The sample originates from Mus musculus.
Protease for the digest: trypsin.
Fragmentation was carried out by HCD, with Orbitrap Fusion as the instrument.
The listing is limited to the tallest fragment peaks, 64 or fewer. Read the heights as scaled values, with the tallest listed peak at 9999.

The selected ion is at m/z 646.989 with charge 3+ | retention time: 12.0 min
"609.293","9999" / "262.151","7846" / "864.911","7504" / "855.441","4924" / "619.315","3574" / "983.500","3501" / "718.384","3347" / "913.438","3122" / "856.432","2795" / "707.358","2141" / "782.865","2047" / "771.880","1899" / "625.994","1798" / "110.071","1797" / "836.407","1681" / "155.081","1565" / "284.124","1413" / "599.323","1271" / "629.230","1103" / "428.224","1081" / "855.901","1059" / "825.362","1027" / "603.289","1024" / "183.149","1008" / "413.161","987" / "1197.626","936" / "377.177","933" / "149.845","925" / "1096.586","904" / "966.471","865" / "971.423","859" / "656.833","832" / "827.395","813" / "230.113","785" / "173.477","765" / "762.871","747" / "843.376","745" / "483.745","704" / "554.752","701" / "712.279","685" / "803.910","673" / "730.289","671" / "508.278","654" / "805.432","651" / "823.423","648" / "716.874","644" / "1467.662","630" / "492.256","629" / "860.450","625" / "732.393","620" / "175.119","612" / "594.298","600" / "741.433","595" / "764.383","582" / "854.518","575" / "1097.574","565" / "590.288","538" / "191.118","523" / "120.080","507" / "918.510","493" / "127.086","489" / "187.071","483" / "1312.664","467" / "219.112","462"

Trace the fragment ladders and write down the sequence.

The precursor has m/z 646.989 and charge 3+, which gives a neutral mass of 1937.945 Da.

y ions in order from the C-terminus, measured from water plus a proton (19.018):
y1 175.119: +156.101 = R
y2 262.151: +87.032 = S
y3 377.177: +115.026 = D
y? 619.315: +242.138 = a mass that would fit E + L/I, or K + N
y? 718.384: +99.069 = V
y? 855.441: +137.057 = H
y? 983.500: +128.059 = Q
y? 1096.586: +113.086 = L/I
y? 1197.626: +101.040 = T
y? 1312.664: +115.038 = D
Taking the last y ion from MH+ leaves 626.29 = a stretch of undetermined residues

Combined: <gap 626.29>DTLQHV<gap 242.138>DSR. These steps give only the mass of each gap. Mass does not tell L from I, so L stands for either.

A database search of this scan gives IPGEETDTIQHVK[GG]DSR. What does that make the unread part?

The gap of 626.29 is IPGEET, calculated 626.291.
The gap of 242.138 is K[GG], calculated 242.138.
Its calculated mass is 1937.944 Da, and the precursor gives 1937.945.

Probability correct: 0.99
Peak annotations:
y1: 175.119
y2: 262.151
y3: 377.177
y4: 619.315
y5: 718.384
y6: 855.441
y6^2: 428.224
y7: 983.500
y7^2: 492.256
y8: 1096.586
y9: 1197.626
y9^2: 599.323
y10: 1312.664
y10^2: 656.833
y11^2: 707.358
y12^2: 771.880
y13^2: 836.407
y14^2: 864.911
y15^2: 913.438
b8: 843.376
y7-NH3: 966.471
y7-NH3^2: 483.745
y12-H2O^2: 762.871
y13-H2O^2: 827.395
y14-H2O^2: 855.901
b6-H2O: 609.293
b8-H2O: 825.362
a2: 183.149
int. PG-CO: 127.086
int. PG: 155.081
int. GE: 187.071
int. PGE: 284.124
int. HVK[GG]D: 594.298
imm(H): 110.071